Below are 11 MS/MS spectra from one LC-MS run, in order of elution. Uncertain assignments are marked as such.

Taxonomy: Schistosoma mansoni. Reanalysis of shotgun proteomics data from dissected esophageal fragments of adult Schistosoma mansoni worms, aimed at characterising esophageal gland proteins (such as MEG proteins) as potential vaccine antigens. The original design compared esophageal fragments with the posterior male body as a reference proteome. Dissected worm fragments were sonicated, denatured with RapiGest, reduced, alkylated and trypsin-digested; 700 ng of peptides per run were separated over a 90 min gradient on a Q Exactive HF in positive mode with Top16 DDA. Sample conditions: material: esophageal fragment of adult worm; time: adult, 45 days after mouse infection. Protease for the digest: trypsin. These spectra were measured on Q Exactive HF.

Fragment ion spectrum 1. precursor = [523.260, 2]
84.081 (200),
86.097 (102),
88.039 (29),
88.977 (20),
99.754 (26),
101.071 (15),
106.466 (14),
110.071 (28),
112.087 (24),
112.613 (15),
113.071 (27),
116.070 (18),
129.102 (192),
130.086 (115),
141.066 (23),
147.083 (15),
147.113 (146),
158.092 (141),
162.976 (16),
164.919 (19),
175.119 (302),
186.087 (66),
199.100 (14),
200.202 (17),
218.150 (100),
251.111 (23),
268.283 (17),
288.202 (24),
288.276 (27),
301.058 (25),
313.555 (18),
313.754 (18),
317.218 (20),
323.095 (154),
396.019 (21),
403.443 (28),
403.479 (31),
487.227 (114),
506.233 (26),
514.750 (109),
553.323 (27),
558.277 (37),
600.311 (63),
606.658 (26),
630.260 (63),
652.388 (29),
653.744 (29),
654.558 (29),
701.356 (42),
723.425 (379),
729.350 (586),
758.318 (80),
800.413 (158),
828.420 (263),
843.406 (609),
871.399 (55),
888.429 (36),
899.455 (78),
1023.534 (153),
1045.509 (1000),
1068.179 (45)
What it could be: {"NADAVHQIR + a sodium ion in place of a proton (+21.982 Da) (site open)": 0.90}
Protein's organism: Schistosoma mansoni | Neutral mass: 1044.505 Da
Fragment matches:
84.081 (200) "?",
86.097 (102) "Imm-L/I",
88.039 (29) "?",
88.977 (20) "?",
99.754 (26) "?",
101.071 (15) "Imm-Q",
106.466 (14) "?",
110.071 (28) "Imm-H",
112.087 (24) "Imm-R-NH3",
112.613 (15) "?",
113.071 (27) "?",
116.070 (18) "?",
129.102 (192) "?",
130.086 (115) "?",
141.066 (23) "?",
147.083 (15) "?",
147.113 (146) "?",
158.092 (141) "a2",
162.976 (16) "?",
164.919 (19) "?",
175.119 (302) "y1",
186.087 (66) "b2",
199.100 (14) "?",
200.202 (17) "?",
218.150 (100) "?",
251.111 (23) "?",
268.283 (17) "?",
288.202 (24) "y2",
288.276 (27) "?",
301.058 (25) "?",
313.555 (18) "?",
313.754 (18) "?",
317.218 (20) "?",
323.095 (154) "b3",
396.019 (21) "?",
403.443 (28) "?",
403.479 (31) "?",
487.227 (114) "?",
506.233 (26) "?",
514.750 (109) "precursor-NH3²⁺",
553.323 (27) "y4",
558.277 (37) "?",
600.311 (63) "?",
606.658 (26) "?",
630.260 (63) "b6",
652.388 (29) "y5",
653.744 (29) "?",
654.558 (29) "?",
701.356 (42) "?",
723.425 (379) "y6",
729.350 (586) "?",
758.318 (80) "b7",
800.413 (158) "?",
828.420 (263) "?",
843.406 (609) "y7-NH3",
871.399 (55) "b8",
888.429 (36) "?",
899.455 (78) "?",
1023.534 (153) "?",
1045.509 (1000) "precursor",
1068.179 (45) "?"

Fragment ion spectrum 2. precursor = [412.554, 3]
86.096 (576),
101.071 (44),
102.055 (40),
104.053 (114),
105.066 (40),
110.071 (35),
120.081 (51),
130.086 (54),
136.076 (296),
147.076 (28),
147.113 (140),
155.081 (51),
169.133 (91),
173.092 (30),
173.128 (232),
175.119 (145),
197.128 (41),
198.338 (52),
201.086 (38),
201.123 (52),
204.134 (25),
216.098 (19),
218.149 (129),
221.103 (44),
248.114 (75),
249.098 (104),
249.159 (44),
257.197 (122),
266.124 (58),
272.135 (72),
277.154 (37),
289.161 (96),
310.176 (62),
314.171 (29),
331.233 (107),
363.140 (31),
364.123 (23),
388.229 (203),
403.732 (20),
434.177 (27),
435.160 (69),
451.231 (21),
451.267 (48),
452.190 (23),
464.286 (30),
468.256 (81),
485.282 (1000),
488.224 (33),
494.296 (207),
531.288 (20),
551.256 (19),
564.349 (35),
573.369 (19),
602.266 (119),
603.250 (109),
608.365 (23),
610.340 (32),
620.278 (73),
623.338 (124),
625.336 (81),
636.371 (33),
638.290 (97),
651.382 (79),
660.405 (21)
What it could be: {"QHN[+0.9840]AVSIPVNR": 0.98}
Modified residues: deamidation on N3 | Calculated mass: 1234.6418 Da | Share of listed intensity explained: 56% | Neutral mass: 1234.640 Da
Fragment matches:
86.096 (576) "Imm-L/I",
101.071 (44) "a1",
102.055 (40) "?",
104.053 (114) "?",
105.066 (40) "?",
110.071 (35) "Imm-H",
120.081 (51) "?",
130.086 (54) "?",
136.076 (296) "?",
147.076 (28) "?",
147.113 (140) "?",
155.081 (51) "?",
169.133 (91) "internal PV-CO",
173.092 (30) "?",
173.128 (232) "internal SI-CO",
175.119 (145) "y1",
197.128 (41) "internal PV",
198.338 (52) "?",
201.086 (38) "?",
201.123 (52) "internal SI",
204.134 (25) "?",
216.098 (19) "?",
218.149 (129) "?",
221.103 (44) "?",
248.114 (75) "b2-H2O",
249.098 (104) "b2-NH3",
249.159 (44) "?",
257.197 (122) "?",
266.124 (58) "b2",
272.135 (72) "y2-NH3",
277.154 (37) "?",
289.161 (96) "y2",
310.176 (62) "?",
314.171 (29) "?",
331.233 (107) "?",
363.140 (31) "b3-H2O",
364.123 (23) "b3-NH3",
388.229 (203) "y3",
403.732 (20) "?",
434.177 (27) "b4-H2O",
435.160 (69) "b4-NH3",
451.231 (21) "?",
451.267 (48) "?",
452.190 (23) "b4",
464.286 (30) "?",
468.256 (81) "y4-NH3",
485.282 (1000) "y4",
488.224 (33) "?",
494.296 (207) "?",
531.288 (20) "?",
551.256 (19) "b5",
564.349 (35) "?",
573.369 (19) "?",
602.266 (119) "?",
603.250 (109) "?",
608.365 (23) "?",
610.340 (32) "?",
620.278 (73) "b6-H2O",
623.338 (124) "?",
625.336 (81) "?",
636.371 (33) "?",
638.290 (97) "b6",
651.382 (79) "?",
660.405 (21) "?"

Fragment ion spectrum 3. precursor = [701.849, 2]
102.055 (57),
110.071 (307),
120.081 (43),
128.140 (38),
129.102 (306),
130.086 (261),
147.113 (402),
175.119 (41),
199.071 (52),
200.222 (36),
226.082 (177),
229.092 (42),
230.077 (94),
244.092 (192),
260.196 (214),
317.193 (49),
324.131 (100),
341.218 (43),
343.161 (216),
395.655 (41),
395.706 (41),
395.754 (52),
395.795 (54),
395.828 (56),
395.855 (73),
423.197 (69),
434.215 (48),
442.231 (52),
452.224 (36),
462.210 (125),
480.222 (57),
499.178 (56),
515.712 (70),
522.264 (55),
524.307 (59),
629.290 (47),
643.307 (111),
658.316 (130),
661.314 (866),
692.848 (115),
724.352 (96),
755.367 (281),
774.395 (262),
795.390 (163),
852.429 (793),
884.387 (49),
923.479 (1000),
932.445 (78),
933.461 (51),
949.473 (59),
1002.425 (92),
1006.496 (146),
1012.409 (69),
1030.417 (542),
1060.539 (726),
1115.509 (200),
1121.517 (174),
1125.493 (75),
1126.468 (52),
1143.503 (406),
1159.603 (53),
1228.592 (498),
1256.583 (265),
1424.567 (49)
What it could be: {"ENVHAAQEELLK with a sodium ion in place of a proton (+21.982 Da); the site is not settled": 0.90}
Protein's organism: Schistosoma mansoni | Neutral mass: 1401.683 Da
Fragment matches:
102.055 (57) "a1",
110.071 (307) "Imm-H",
120.081 (43) "?",
128.140 (38) "?",
129.102 (306) "y1-H2O",
130.086 (261) "y1-NH3",
147.113 (402) "y1",
175.119 (41) "?",
199.071 (52) "?",
200.222 (36) "?",
226.082 (177) "b2-H2O",
229.092 (42) "?",
230.077 (94) "?",
244.092 (192) "b2",
260.196 (214) "y2",
317.193 (49) "?",
324.131 (100) "?",
341.218 (43) "?",
343.161 (216) "b3",
395.655 (41) "?",
395.706 (41) "?",
395.754 (52) "?",
395.795 (54) "?",
395.828 (56) "?",
395.855 (73) "?",
423.197 (69) "?",
434.215 (48) "?",
442.231 (52) "?",
452.224 (36) "a4",
462.210 (125) "b4-H2O",
480.222 (57) "b4",
499.178 (56) "?",
515.712 (70) "b9²⁺",
522.264 (55) "y9-NH3²⁺",
524.307 (59) "y4",
629.290 (47) "?",
643.307 (111) "?",
658.316 (130) "?",
661.314 (866) "?",
692.848 (115) "precursor-H2O²⁺",
724.352 (96) "?",
755.367 (281) "?",
774.395 (262) "?",
795.390 (163) "?",
852.429 (793) "?",
884.387 (49) "?",
923.479 (1000) "y8",
932.445 (78) "?",
933.461 (51) "?",
949.473 (59) "?",
1002.425 (92) "a9",
1006.496 (146) "?",
1012.409 (69) "b9-H2O",
1030.417 (542) "b9",
1060.539 (726) "y9",
1115.509 (200) "a10",
1121.517 (174) "?",
1125.493 (75) "b10-H2O",
1126.468 (52) "b10-NH3",
1143.503 (406) "b10",
1159.603 (53) "y10",
1228.592 (498) "a11",
1256.583 (265) "b11",
1424.567 (49) "?"

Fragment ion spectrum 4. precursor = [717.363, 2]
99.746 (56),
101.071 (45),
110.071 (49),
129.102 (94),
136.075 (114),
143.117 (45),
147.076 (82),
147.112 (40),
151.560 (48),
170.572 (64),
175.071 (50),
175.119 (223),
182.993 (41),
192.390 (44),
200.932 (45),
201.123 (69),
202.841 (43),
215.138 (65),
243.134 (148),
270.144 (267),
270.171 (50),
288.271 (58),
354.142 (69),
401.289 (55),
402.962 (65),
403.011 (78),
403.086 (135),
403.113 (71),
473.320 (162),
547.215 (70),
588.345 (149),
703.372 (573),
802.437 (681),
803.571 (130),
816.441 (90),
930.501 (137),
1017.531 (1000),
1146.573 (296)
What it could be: {"SSLESQVDDLK[+57.0215]R": 0.70, "SSLESQVDD[+57.0215]LKR": 0.05, "something unlisted": 0.25}
Localization is not certain.
Neutral mass: 1432.711 Da
Fragment matches, taking the likeliest candidate:
99.746 (56) "?",
101.071 (45) "Imm-Q",
110.071 (49) "?",
129.102 (94) "?",
136.075 (114) "?",
143.117 (45) "?",
147.076 (82) "a2",
147.112 (40) "?",
151.560 (48) "?",
170.572 (64) "?",
175.071 (50) "b2",
175.119 (223) "y1",
182.993 (41) "?",
192.390 (44) "?",
200.932 (45) "?",
201.123 (69) "internal SL",
202.841 (43) "?",
215.138 (65) "internal LE-CO",
243.134 (148) "internal LE",
270.144 (267) "b3-H2O",
270.171 (50) "?",
288.271 (58) "?",
354.142 (69) "?",
401.289 (55) "?",
402.962 (65) "?",
403.011 (78) "?",
403.086 (135) "?",
403.113 (71) "?",
473.320 (162) "y3",
547.215 (70) "?",
588.345 (149) "y4",
703.372 (573) "y5",
802.437 (681) "y6",
803.571 (130) "?",
816.441 (90) "?",
930.501 (137) "y7",
1017.531 (1000) "y8",
1146.573 (296) "y9"

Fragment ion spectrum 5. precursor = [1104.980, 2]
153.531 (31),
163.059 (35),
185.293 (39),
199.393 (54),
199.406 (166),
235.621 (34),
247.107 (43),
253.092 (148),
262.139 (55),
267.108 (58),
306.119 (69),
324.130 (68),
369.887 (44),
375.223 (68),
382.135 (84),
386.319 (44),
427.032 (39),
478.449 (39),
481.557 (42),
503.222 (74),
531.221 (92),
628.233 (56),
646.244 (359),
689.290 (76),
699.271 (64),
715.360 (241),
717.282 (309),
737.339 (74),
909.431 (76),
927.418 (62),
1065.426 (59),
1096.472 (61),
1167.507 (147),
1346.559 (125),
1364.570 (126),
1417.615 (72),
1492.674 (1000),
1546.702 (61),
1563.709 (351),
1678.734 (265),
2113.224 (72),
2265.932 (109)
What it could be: {"YTEHDAPIDEEATPNELDK plus a sodium ion in place of a proton (+21.982 Da), site not determined": 0.90}
Neutral mass: 2207.945 Da
Fragment matches:
153.531 (31) "?",
163.059 (35) "?",
185.293 (39) "?",
199.393 (54) "?",
199.406 (166) "?",
235.621 (34) "?",
247.107 (43) "b2-H2O",
253.092 (148) "internal HD",
262.139 (55) "y2",
267.108 (58) "internal EH",
306.119 (69) "?",
324.130 (68) "internal HDA",
369.887 (44) "?",
375.223 (68) "y3",
382.135 (84) "internal EHD",
386.319 (44) "?",
427.032 (39) "?",
478.449 (39) "?",
481.557 (42) "?",
503.222 (74) "a4",
531.221 (92) "b4",
628.233 (56) "b5-H2O",
646.244 (359) "b5",
689.290 (76) "a6",
699.271 (64) "b6-H2O",
715.360 (241) "?",
717.282 (309) "b6",
737.339 (74) "y6",
909.431 (76) "y8",
927.418 (62) "b8",
1065.426 (59) "?",
1096.472 (61) "precursor-NH3²⁺",
1167.507 (147) "y10",
1346.559 (125) "?",
1364.570 (126) "?",
1417.615 (72) "?",
1492.674 (1000) "y13",
1546.702 (61) "?",
1563.709 (351) "y14",
1678.734 (265) "y15",
2113.224 (72) "?",
2265.932 (109) "?"

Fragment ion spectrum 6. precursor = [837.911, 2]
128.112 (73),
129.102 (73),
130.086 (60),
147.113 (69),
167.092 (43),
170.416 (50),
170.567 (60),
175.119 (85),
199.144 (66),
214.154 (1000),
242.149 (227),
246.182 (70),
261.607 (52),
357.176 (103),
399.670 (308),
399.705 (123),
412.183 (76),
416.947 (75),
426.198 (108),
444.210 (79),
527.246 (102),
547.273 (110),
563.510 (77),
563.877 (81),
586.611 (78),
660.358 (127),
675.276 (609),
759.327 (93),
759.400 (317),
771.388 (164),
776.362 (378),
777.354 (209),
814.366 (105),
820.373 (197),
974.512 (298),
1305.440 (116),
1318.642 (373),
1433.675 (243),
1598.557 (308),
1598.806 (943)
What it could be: {"[+57.0215]-ALDSEQSVQLADDVK": 0.65, "something unlisted": 0.35}
Neutral mass: 1673.807 Da
Fragment matches:
128.112 (73) "?",
129.102 (73) "y1-H2O",
130.086 (60) "y1-NH3",
147.113 (69) "y1",
167.092 (43) "?",
170.416 (50) "?",
170.567 (60) "?",
175.119 (85) "?",
199.144 (66) "?",
214.154 (1000) "a2",
242.149 (227) "b2",
246.182 (70) "y2",
261.607 (52) "?",
357.176 (103) "b3",
399.670 (308) "?",
399.705 (123) "?",
412.183 (76) "?",
416.947 (75) "?",
426.198 (108) "b4-H2O",
444.210 (79) "b4",
527.246 (102) "?",
547.273 (110) "y5",
563.510 (77) "?",
563.877 (81) "?",
586.611 (78) "?",
660.358 (127) "y6",
675.276 (609) "?",
759.327 (93) "?",
759.400 (317) "?",
771.388 (164) "y7-NH3",
776.362 (378) "?",
777.354 (209) "?",
814.366 (105) "?",
820.373 (197) "?",
974.512 (298) "y9",
1305.440 (116) "?",
1318.642 (373) "y12",
1433.675 (243) "y13",
1598.557 (308) "?",
1598.806 (943) "?"

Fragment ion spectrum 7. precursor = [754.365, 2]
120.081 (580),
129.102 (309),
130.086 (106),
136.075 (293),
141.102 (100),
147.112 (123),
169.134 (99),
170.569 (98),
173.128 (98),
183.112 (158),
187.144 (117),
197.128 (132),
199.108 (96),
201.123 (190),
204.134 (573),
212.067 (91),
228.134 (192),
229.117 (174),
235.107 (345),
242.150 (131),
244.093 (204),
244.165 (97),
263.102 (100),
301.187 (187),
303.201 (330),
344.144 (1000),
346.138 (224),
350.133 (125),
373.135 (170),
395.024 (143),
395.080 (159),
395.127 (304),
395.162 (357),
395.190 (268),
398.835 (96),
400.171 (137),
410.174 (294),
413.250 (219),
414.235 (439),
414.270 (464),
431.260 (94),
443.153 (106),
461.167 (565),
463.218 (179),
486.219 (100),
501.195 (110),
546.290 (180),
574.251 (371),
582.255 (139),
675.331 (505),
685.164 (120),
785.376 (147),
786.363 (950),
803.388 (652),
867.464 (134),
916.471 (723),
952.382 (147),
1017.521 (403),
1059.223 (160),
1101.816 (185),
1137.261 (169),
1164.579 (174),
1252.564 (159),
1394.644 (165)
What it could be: not identified
Neutral mass: 1506.715 Da

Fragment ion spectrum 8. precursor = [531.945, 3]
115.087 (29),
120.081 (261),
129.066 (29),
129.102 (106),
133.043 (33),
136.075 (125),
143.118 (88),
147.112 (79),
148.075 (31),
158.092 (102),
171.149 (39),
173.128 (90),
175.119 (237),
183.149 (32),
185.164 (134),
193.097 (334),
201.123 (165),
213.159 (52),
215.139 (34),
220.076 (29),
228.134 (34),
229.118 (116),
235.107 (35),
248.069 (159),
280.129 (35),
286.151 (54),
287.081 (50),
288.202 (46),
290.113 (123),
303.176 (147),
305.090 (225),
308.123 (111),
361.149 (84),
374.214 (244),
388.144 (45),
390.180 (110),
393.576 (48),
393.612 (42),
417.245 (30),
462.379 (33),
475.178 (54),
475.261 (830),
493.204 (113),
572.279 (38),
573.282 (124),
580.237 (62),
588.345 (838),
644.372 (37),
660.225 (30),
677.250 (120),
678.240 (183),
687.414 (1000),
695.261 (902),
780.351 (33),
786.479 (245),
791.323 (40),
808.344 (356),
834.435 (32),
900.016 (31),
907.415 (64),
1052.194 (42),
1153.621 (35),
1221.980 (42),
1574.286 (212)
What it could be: {"[+57.0215]-YSANSDIVVITAGAR": 0.75, "something unlisted": 0.25}
Neutral mass: 1592.813 Da
Fragment matches:
115.087 (29) "?",
120.081 (261) "?",
129.066 (29) "internal AG",
129.102 (106) "?",
133.043 (33) "?",
136.075 (125) "Imm-Y",
143.118 (88) "?",
147.112 (79) "?",
148.075 (31) "?",
158.092 (102) "y1-NH3",
171.149 (39) "?",
173.128 (90) "?",
175.119 (237) "y1",
183.149 (32) "?",
185.164 (134) "internal IV-CO",
193.097 (334) "a1",
201.123 (165) "internal DI-CO",
213.159 (52) "internal IV",
215.139 (34) "internal IT",
220.076 (29) "?",
228.134 (34) "?",
229.118 (116) "internal DI",
235.107 (35) "?",
248.069 (159) "?",
280.129 (35) "a2",
286.151 (54) "y3-NH3",
287.081 (50) "?",
288.202 (46) "?",
290.113 (123) "b2-H2O",
303.176 (147) "y3",
305.090 (225) "?",
308.123 (111) "b2",
361.149 (84) "b3-H2O",
374.214 (244) "y4",
388.144 (45) "internal ANSD",
390.180 (110) "?",
393.576 (48) "?",
393.612 (42) "?",
417.245 (30) "?",
462.379 (33) "?",
475.178 (54) "?",
475.261 (830) "y5",
493.204 (113) "b4",
572.279 (38) "?",
573.282 (124) "?",
580.237 (62) "b5",
588.345 (838) "y6",
644.372 (37) "?",
660.225 (30) "?",
677.250 (120) "b6-H2O",
678.240 (183) "b6-NH3",
687.414 (1000) "y7",
695.261 (902) "b6",
780.351 (33) "a7",
786.479 (245) "y8",
791.323 (40) "b7-NH3",
808.344 (356) "b7",
834.435 (32) "?",
900.016 (31) "?",
907.415 (64) "b8",
1052.194 (42) "?",
1153.621 (35) "?",
1221.980 (42) "?",
1574.286 (212) "?"

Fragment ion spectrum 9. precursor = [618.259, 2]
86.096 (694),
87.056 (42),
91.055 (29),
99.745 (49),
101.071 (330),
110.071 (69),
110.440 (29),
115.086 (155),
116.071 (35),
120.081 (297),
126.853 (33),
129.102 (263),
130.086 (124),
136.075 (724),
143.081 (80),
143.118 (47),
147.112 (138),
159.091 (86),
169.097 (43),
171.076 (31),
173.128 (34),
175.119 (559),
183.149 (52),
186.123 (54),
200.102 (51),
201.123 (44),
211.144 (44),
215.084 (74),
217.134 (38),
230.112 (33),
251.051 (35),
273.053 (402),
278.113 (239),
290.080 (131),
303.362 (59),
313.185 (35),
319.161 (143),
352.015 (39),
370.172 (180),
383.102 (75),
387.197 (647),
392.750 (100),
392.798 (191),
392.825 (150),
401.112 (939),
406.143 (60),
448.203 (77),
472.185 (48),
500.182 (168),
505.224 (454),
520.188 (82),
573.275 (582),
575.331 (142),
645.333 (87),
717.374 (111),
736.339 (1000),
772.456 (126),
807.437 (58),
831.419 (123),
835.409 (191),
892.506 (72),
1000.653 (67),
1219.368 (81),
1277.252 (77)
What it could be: {"C[+39.9949]EQVYWPDR": 0.75, "something unlisted": 0.25}
Neutral mass: 1234.503 Da
Fragment matches:
86.096 (694) "?",
87.056 (42) "?",
91.055 (29) "?",
99.745 (49) "?",
101.071 (330) "Imm-Q",
110.071 (69) "?",
110.440 (29) "?",
115.086 (155) "?",
116.071 (35) "?",
120.081 (297) "?",
126.853 (33) "?",
129.102 (263) "?",
130.086 (124) "?",
136.075 (724) "Imm-Y",
143.081 (80) "?",
143.118 (47) "?",
147.112 (138) "?",
159.091 (86) "Imm-W",
169.097 (43) "?",
171.076 (31) "?",
173.128 (34) "?",
175.119 (559) "y1",
183.149 (52) "?",
186.123 (54) "?",
200.102 (51) "?",
201.123 (44) "?",
211.144 (44) "?",
215.084 (74) "?",
217.134 (38) "?",
230.112 (33) "?",
251.051 (35) "?",
273.053 (402) "b2",
278.113 (239) "?",
290.080 (131) "?",
303.362 (59) "?",
313.185 (35) "?",
319.161 (143) "?",
352.015 (39) "?",
370.172 (180) "y3-NH3",
383.102 (75) "b3-H2O",
387.197 (647) "y3",
392.750 (100) "?",
392.798 (191) "?",
392.825 (150) "?",
401.112 (939) "b3",
406.143 (60) "?",
448.203 (77) "?",
472.185 (48) "a4",
500.182 (168) "b4",
505.224 (454) "?",
520.188 (82) "?",
573.275 (582) "y4",
575.331 (142) "?",
645.333 (87) "?",
717.374 (111) "?",
736.339 (1000) "y5",
772.456 (126) "?",
807.437 (58) "?",
831.419 (123) "?",
835.409 (191) "y6",
892.506 (72) "?",
1000.653 (67) "?",
1219.368 (81) "?",
1277.252 (77) "?"

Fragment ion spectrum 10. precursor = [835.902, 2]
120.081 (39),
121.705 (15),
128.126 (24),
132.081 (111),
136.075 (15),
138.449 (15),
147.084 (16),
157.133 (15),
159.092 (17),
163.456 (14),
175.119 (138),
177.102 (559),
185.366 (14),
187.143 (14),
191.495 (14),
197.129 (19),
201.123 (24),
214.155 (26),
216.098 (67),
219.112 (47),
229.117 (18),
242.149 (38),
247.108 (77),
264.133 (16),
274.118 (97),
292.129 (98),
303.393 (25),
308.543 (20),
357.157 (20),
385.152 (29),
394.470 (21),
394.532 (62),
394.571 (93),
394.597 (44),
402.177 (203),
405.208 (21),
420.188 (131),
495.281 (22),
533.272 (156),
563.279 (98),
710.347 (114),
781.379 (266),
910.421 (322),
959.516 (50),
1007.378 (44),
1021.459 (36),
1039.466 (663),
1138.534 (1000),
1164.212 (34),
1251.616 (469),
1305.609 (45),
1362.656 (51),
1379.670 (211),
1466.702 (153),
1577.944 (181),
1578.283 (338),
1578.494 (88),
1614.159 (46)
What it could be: {"[+57.0215]-FSQIVEEAFGTTER": 0.85, "something unlisted": 0.15}
Modified residues: carbamidomethylation on the N-terminus | Calculated mass: 1669.7948 Da | Share of listed intensity explained: 77% | Neutral mass: 1669.789 Da
Fragment matches:
120.081 (39) "Imm-F",
121.705 (15) "?",
128.126 (24) "?",
132.081 (111) "?",
136.075 (15) "?",
138.449 (15) "?",
147.084 (16) "?",
157.133 (15) "?",
159.092 (17) "?",
163.456 (14) "?",
175.119 (138) "y1",
177.102 (559) "a1",
185.366 (14) "?",
187.143 (14) "?",
191.495 (14) "?",
197.129 (19) "?",
201.123 (24) "internal VE-CO",
214.155 (26) "internal QI-CO",
216.098 (67) "internal SQ",
219.112 (47) "internal AF",
229.117 (18) "internal VE",
242.149 (38) "internal QI",
247.108 (77) "?",
264.133 (16) "a2",
274.118 (97) "b2-H2O",
292.129 (98) "b2",
303.393 (25) "?",
308.543 (20) "?",
357.157 (20) "?",
385.152 (29) "?",
394.470 (21) "?",
394.532 (62) "?",
394.571 (93) "?",
394.597 (44) "?",
402.177 (203) "b3-H2O",
405.208 (21) "y3",
420.188 (131) "b3",
495.281 (22) "?",
533.272 (156) "b4",
563.279 (98) "y5",
710.347 (114) "y6",
781.379 (266) "y7",
910.421 (322) "y8",
959.516 (50) "?",
1007.378 (44) "?",
1021.459 (36) "y9-H2O",
1039.466 (663) "y9",
1138.534 (1000) "y10",
1164.212 (34) "?",
1251.616 (469) "y11",
1305.609 (45) "?",
1362.656 (51) "y12-NH3",
1379.670 (211) "y12",
1466.702 (153) "y13",
1577.944 (181) "?",
1578.283 (338) "?",
1578.494 (88) "?",
1614.159 (46) "?"

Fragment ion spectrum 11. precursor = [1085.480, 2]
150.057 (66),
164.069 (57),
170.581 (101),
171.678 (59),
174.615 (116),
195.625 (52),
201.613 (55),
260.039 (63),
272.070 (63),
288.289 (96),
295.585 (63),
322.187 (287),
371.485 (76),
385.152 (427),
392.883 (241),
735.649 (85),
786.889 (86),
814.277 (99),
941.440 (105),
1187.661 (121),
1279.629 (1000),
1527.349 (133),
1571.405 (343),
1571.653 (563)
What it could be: {"TSC[+57.0215]NSYC[+57.0215]AEISNPSYLFR selected as M+1": 0.55, "something unlisted": 0.45}
Neutral mass: 2168.945 Da (M+1 peak)
Fragment matches:
150.057 (66) "?",
164.069 (57) "?",
170.581 (101) "?",
171.678 (59) "?",
174.615 (116) "?",
195.625 (52) "?",
201.613 (55) "?",
260.039 (63) "?",
272.070 (63) "?",
288.289 (96) "?",
295.585 (63) "?",
322.187 (287) "y2",
371.485 (76) "?",
385.152 (427) "?",
392.883 (241) "?",
735.649 (85) "?",
786.889 (86) "?",
814.277 (99) "?",
941.440 (105) "?",
1187.661 (121) "?",
1279.629 (1000) "y11-NH3",
1527.349 (133) "?",
1571.405 (343) "?",
1571.653 (563) "?"